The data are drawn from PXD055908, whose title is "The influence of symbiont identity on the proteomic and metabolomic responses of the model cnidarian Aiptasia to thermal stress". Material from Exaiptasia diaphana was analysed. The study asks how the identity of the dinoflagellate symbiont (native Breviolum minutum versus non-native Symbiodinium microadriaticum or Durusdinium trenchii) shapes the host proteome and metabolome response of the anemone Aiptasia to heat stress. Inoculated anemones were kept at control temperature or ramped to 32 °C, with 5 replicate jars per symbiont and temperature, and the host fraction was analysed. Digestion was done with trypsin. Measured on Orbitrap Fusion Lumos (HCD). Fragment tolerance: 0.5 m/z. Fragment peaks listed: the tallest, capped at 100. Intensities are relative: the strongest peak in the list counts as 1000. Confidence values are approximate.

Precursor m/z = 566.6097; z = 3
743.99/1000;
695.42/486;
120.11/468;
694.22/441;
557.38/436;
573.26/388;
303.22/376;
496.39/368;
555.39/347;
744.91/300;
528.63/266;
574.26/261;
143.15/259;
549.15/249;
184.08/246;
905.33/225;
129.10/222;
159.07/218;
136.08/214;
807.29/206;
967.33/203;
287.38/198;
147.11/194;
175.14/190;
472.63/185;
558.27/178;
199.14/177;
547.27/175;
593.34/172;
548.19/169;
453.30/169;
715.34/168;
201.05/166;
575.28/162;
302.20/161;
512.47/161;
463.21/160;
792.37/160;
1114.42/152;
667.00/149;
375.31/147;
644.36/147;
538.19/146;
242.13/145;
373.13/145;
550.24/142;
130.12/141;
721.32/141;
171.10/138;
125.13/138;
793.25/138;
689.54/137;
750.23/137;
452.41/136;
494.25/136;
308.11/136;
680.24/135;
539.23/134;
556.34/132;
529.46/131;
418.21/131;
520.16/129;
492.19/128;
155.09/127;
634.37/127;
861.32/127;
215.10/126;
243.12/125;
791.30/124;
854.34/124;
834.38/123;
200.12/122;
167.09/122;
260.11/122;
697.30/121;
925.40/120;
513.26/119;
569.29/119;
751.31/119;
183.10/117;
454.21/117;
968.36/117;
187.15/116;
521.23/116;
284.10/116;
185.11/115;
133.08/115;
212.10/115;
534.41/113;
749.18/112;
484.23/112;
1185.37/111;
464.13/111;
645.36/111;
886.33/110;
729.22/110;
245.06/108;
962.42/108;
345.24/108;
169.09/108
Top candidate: NPPGFAFC[Carbamidomethyl]IFEDKR
Probability correct: 0.99
Modified residues: carbamidomethylation on C8
Calculated mass: 1696.8032 Da
Precursor mass error: +2.4 ppm
Matched intensity: 30%
Backbone bonds with an ion: 13 of 13
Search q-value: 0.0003
Protein: Uncharacterized protein (A0A913WYX0)
Protein positions: 39-52
Organism: Exaiptasia diaphana
Measured neutral mass: 1696.807 Da
Order not fixed by the main ion series: none
Assignments: y1 = 175.14, y2 = 303.22, y3 = 418.21, y4 = 547.27, y5 = 694.22, y6 = 807.29, y7 = 967.33, y7²⁺ = 484.23, y8 = 1114.42, y8²⁺ = 557.38, y9 = 1185.37, y9²⁺ = 593.34, y10²⁺ = 667.00, y11²⁺ = 695.42, y12²⁺ = 743.99, y12³⁺ = 496.39, y13²⁺ = 792.37, imm(F) = 120.11, y7 iso1 = 968.36